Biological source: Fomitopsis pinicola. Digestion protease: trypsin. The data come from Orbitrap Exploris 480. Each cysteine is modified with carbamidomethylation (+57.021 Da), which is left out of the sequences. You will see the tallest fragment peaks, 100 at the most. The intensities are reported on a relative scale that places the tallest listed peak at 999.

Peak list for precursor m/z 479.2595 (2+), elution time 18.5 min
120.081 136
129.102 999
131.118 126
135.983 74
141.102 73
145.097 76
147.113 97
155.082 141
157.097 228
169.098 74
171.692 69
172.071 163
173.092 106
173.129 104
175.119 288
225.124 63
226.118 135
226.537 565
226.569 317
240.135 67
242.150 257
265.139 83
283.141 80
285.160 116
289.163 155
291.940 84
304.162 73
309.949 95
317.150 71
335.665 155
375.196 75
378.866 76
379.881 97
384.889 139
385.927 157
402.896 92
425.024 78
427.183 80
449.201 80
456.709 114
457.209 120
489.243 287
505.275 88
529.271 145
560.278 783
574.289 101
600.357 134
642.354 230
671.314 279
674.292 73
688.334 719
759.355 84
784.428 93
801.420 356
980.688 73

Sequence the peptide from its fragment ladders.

For the precursor at m/z 479.2595 in charge state 2+, the neutral mass is 956.504 Da.

Start at 19.018 (water plus a proton) and follow the y series from the C-terminus:
y1 175.119: +156.101 = R
y2 304.162: +129.043 = E
y3 375.196: +71.034 = A
y4 489.243: +114.047 = N
y5 560.278: +71.035 = A
y6 688.334: +128.056 = Q
y7 801.420: +113.086 = L/I
What remains between the final y ion and the whole peptide (MH+)? 156.09 = perhaps R, or G + V (order unknown)

That gives [gap 156.09]LQANAER; these steps do not settle the rest. Each L may be isoleucine.

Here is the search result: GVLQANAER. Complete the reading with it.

156.09: GV, 156.090 by calculation
Whole peptide: calculated 956.504 Da, measured 956.504.

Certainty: very high
Interpreted peaks:
129.10: a2
157.10: b2
175.12: y1
242.15: int(LQ)
304.16: y2
335.67: y6-H2O++
375.20: y3
489.24: y4
560.28: y5
671.31: y6-NH3
688.33: y6
801.42: y7